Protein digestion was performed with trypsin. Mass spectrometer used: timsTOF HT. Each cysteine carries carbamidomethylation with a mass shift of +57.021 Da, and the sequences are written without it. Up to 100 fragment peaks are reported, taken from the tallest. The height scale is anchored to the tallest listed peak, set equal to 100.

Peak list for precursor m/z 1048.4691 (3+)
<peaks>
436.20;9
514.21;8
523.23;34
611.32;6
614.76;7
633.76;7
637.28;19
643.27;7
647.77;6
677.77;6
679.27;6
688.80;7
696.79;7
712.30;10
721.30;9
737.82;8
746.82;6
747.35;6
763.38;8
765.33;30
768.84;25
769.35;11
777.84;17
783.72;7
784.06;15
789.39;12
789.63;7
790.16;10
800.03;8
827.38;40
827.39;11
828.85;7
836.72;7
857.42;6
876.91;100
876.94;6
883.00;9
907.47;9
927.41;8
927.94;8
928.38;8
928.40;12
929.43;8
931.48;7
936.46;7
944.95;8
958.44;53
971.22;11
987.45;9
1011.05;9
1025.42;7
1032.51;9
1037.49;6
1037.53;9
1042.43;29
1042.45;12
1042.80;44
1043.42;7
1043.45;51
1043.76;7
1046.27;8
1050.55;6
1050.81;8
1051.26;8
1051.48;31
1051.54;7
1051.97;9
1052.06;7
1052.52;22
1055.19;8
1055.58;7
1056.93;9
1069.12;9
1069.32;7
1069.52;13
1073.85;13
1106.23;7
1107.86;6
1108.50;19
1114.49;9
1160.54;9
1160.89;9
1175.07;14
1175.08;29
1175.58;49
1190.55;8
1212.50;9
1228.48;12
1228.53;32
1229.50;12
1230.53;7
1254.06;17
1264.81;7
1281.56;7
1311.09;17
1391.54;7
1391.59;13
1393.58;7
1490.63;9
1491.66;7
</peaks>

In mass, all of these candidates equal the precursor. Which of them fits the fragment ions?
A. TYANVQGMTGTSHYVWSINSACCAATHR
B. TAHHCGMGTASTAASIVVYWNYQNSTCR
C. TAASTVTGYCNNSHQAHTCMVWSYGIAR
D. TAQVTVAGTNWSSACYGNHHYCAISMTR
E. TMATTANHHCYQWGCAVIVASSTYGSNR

TAHHCGMGTASTAASIVVYWNYQNSTCR, choice B. Matches (b and y ions) = 0 for A, 22 for B, 0 for C, 0 for D and 2 for E.

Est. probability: 0.99
Explained peaks:
m/z 436.20: y3
m/z 523.23: y4
m/z 614.76: y9(2+)
m/z 637.28: y5
m/z 677.77: b14(2+)
m/z 712.30: b15-H2O(2+)
m/z 721.30: b15(2+)
m/z 765.33: y6
m/z 768.84: b16-H2O(2+)
m/z 777.84: b16(2+)
m/z 827.38: b17(2+)
m/z 876.91: b18(2+)
m/z 928.40: y7
m/z 958.44: b19(2+)
m/z 1025.42: y8-NH3
m/z 1042.43: y8
m/z 1042.45: precursor-H2O(3+)
m/z 1042.80: precursor-NH3(3+)
m/z 1051.48: b20(2+)
m/z 1051.97: y18-NH3(2+)
m/z 1108.50: b21(2+)
m/z 1175.07: y21(2+)
m/z 1212.50: b12
m/z 1228.53: y9
m/z 1254.06: b23(2+)
m/z 1311.09: b24(2+)
m/z 1391.59: y10
m/z 1490.63: y11